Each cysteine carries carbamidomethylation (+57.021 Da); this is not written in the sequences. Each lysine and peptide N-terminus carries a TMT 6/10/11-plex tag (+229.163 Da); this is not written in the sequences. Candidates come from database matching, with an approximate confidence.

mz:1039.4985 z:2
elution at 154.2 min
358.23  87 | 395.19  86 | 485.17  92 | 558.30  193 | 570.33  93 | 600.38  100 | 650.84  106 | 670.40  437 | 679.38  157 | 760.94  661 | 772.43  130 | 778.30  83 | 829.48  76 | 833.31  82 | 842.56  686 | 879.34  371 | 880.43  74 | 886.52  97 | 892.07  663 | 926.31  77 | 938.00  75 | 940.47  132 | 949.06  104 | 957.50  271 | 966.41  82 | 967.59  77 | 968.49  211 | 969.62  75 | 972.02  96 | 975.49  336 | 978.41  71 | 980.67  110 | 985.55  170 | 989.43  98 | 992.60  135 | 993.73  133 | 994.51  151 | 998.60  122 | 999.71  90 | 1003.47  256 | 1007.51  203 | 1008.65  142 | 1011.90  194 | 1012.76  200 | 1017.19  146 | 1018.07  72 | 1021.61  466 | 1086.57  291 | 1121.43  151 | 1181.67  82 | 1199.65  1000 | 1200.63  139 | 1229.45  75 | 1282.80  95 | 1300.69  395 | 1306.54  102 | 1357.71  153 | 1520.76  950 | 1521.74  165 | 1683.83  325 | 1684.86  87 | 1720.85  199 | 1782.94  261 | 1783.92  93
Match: QPDTTGGAEITGYYVNY, probability 0.99
Modified residues: only the fixed ones | Formula: C90[13C]4H137N20[15N]O32 | Precursor error: -0.9 ppm | Bonds covered: 13 of 16 | Protein: Myomesin-1 (Myom1, Q62234) | Precursor neutral mass: 2076.982 Da | Peptide ends: one end was not made by the enzyme
Annotation: 1199.65 (b(10)); 1520.76 (b(13)); 1300.69 (b(11)); 879.34 (y(7)); 975.49 (y(8)-NH3); 1683.83 (b(14)); 1086.57 (b(9)); 957.50 (b(8)); 1782.94 (b(15)); 1720.85 (y(16)); 558.30 (y(4)); 1521.74 (b(13)+i); 1357.71 (b(12)); 1121.43 (y(9)); 1200.63 (b(10)+i); 992.60 (y(8)); 940.47 (b(8)-NH3); 772.43 (b(5)); 1306.54 (y(12)); 886.52 (b(7)); 1783.92 (b(15)+i); 570.33 (b(3)); 1684.86 (b(14)+i); 358.23 (b(1)); 395.19 (y(3)); 778.30 (y(6)); 1181.67 (b(10)-H2O); 829.48 (b(6)); 880.43 (y(7)+i)

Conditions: The biological source of the sample is Mus musculus. Digestion of the proteins employed trypsin. Instrument = Orbitrap Fusion Lumos; fragmentation = CID. The fragment scans are low resolution (about ±0.5 m/z).